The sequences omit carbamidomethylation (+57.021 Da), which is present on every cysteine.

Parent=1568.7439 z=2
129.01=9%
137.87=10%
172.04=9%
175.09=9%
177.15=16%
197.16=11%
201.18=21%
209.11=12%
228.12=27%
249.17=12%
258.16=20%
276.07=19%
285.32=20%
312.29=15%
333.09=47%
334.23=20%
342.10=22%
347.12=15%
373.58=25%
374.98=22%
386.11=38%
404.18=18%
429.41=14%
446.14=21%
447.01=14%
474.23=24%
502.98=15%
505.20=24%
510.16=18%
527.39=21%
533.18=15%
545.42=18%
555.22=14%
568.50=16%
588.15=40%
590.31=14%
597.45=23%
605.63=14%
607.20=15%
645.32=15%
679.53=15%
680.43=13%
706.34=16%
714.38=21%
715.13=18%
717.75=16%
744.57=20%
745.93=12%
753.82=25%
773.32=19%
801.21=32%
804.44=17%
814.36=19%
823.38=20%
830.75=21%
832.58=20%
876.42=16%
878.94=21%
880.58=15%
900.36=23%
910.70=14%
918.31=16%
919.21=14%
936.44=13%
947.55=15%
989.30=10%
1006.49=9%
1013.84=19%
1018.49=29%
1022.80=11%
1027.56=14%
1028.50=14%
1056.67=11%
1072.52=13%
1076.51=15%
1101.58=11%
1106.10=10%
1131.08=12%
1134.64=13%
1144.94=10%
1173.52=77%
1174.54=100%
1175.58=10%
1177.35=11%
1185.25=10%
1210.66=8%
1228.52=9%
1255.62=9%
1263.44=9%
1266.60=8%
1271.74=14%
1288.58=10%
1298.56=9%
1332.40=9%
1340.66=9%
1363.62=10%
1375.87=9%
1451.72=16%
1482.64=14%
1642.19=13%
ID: GFQASDGSSVVVSENAEALDPEDLEKESVK - strong, 90%
Formula: C132H210N34O54; Calculated monoisotopic mass: 3135.4732 Da; Precursor error: +0.0 ppm; Matched intensity: 27%; Bond coverage: 9 of 29; Protein: ATP synthase subunit alpha (atpA, A0R202); Protein positions: 510-539; Taxon: Mycolicibacterium smegmatis
Peaks accounted for: 590.31 [y5+] | 832.58 [y7+ +LE] | 947.55 [y8+ +D] | 1076.51 [y9+ +E] | 1173.52 [y10+ +P] | 1288.58 [y11+ +D] | 404.18 [b4+] | 936.44 [b10+] | 1134.64 [b12+ +VV] | 129.01 [y1-H2O+] | 228.12 [y2-H2O+] | 814.36 [y7-H2O+] | 386.11 [b4-H2O+] | 474.23 [b5-NH3+] | 588.15 [b6-H2O+] | 645.32 [b7-H2O+] | 918.31 [b10-H2O+] | 1018.49 [b11-NH3+] | 1332.40 [b14-H2O+] | 177.15 [a2+] | 333.09 [y3+ or b3+]

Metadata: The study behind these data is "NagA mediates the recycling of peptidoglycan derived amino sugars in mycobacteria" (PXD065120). Taxonomy: Mycolicibacterium smegmatis. Sample details: material: whole cells; medium: Middlebrook 7H9; time: mid-exponential phase (OD600 0.8); genotype: wild type. Digestion enzyme: trypsin. Spectrometer: Orbitrap Fusion. Fragment m/z values are accurate only to about 0.5.